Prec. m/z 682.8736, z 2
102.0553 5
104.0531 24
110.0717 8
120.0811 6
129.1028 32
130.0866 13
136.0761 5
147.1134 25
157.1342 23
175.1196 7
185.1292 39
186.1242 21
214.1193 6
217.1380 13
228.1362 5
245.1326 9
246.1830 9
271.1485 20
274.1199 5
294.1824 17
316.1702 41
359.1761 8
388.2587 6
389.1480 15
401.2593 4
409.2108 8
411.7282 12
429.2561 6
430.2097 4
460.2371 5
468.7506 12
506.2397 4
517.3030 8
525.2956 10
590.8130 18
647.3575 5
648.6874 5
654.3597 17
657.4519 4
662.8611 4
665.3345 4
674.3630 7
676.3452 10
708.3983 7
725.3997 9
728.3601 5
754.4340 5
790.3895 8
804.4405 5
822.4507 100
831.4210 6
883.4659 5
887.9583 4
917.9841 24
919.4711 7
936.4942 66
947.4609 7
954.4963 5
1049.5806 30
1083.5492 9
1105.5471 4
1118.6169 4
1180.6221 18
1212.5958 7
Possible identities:
1. ALMINPAHEAGLK, probability 0.99
Calculated mass: 1363.7282 Da
Intensity explained: 72%
Source protein: TPR domain protein (DVU_0902, Q72DM7)
Organism: Nitratidesulfovibrio vulgaris
Order not fixed by the main ion series: A10-G11
Marked peaks: 822.4507 -> y8 | 936.4942 -> y9 | 316.1702 -> b3 | 185.1292 -> b2 | 129.1028 -> y1-H2O | 1049.5806 -> y10 | 147.1134 -> y1 | 104.0531 -> M immonium | 157.1342 -> a2 | 590.8130 -> y11++ | 1180.6221 -> y11 | 654.3597 -> y6 | 217.1380 -> int. LM-CO | 130.0866 -> y1-NH3 | 468.7506 -> y9++ | 411.7282 -> y8++ | 525.2956 -> y10++ | 725.3997 -> y7 | 245.1326 -> int. LM | 359.1761 -> int. MIN | 110.0717 -> H immonium | 517.3030 -> y5 | 919.4711 -> y9-NH3 | 674.3630 -> parent-NH3++ | 831.4210 -> b8-NH3 | 429.2561 -> b4 | 388.2587 -> y4 | 228.1362 -> int. IN | 647.3575 -> y12++ | 460.2371 -> y9-NH3++ | 102.0553 -> E immonium | 804.4405 -> y8-H2O | 1105.5471 -> b11 | 401.2593 -> a4 | 506.2397 -> int. PAHEA
Another precursor seems to contribute: NVAVRVDEAEEKDSFIVK/3 at m/z 683.36, with 214.1193 -> b2 | 246.1830 -> y2 | 708.3983 -> y6 | 883.4659 -> b8 | 1083.5492 -> b10 | 1212.5958 -> b11

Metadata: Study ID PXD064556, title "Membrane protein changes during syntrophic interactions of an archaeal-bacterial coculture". Organisms in this study: Nitratidesulfovibrio vulgaris str. Hildenborough and Methanococcus maripaludis S2. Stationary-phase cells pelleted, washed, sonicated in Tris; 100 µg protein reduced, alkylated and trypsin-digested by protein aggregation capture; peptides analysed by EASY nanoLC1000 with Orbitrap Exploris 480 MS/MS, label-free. Conditions of this sample: material: whole cells; medium: CCMA medium, anaerobic, 37 °C; time: stationary phase. Protease used: trypsin. Tandem mass spectra were obtained on Orbitrap Exploris 480 by means of HCD fragmentation.